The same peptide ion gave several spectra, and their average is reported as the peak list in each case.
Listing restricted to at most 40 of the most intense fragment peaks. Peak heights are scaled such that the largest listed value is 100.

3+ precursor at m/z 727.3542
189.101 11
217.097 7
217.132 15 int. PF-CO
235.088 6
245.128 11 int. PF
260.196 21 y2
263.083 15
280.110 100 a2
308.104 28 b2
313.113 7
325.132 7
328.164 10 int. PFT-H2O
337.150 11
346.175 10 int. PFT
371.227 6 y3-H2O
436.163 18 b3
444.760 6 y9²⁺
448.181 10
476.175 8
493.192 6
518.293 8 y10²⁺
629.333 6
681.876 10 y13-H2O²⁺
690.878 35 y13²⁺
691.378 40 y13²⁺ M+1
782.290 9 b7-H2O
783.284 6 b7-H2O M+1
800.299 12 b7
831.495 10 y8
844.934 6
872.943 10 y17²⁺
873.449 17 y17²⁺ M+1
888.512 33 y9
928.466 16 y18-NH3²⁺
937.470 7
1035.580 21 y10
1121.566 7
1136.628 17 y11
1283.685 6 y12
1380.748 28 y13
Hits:
1. C(cam)FQGSGYPFTFGGGTKVEIK 99%
Modifications: carbamidomethylation on C1
Theoretical neutral mass: 2179.0408 Da
Explained intensity: 81%
Bond coverage: 9 of 19
Order taken from the database: C1-F2, G4-Y7, G13-E18, I19-K20

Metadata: Method used for fragmentation: HCD.